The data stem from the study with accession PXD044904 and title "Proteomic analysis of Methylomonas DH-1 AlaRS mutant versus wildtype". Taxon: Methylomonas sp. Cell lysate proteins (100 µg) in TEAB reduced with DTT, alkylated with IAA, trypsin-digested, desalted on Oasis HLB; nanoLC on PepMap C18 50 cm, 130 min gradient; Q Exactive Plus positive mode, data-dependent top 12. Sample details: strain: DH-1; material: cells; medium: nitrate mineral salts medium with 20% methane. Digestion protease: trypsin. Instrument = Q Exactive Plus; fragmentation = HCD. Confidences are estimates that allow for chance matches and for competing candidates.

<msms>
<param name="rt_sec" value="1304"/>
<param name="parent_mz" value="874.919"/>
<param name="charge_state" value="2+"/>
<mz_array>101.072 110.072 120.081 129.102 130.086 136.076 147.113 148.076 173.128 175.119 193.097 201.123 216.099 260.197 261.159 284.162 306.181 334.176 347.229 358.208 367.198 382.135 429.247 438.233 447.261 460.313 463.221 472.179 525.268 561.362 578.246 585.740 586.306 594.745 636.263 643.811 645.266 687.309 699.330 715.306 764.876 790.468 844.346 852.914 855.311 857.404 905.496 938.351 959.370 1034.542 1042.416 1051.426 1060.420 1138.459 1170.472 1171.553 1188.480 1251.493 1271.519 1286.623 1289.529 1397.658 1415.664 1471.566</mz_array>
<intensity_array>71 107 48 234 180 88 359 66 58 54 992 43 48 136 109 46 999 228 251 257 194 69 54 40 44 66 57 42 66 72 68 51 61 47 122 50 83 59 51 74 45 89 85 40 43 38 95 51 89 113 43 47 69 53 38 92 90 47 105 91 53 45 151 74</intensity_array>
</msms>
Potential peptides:
* [Carbamidomethyl]-YIEDHEDTQTLSIK (prob. 65%)
Measured neutral mass: 1747.823 Da
Assignments: 147.113: y1 +K, 260.197: y2 +I, 347.229: y3 +S, 460.313: y4 +L, 561.362: y5 +T, 790.468: y7 +TQ, 905.496: y8 +D, 1034.542: y9 +E, 586.306: y10++ +H, 1286.623: y11 +D, 643.811: y11++, 1415.664: y12 +E, 764.876: y13++ +I, 334.176: b2 +[Carbamidomethyl]-YI, 463.221: b3 +E, 578.246: b4 +D, 715.306: b5 +H, 844.346: b6 +E, 959.370: b7 +D, 1060.420: b8 +T, 1188.480: b9 +Q, 594.745: b9++, 1289.529: b10 +T, 645.266: b10++, 129.102: y1-H2O, 130.086: y1-NH3, 1397.658: y12-H2O, 699.330: y12-H2O++, 1042.416: b8-H2O, 1170.472: b9-H2O, 585.740: b9-H2O++, 1271.519: b10-H2O, 636.263: b10-H2O++, 193.097: a1, 306.181: a2, 687.309: a5, 173.128: int(LS-CO), 201.123: int(LS), 382.135: int(EDH), 101.072: immonium Q, 110.072: immonium H, 136.076: immonium Y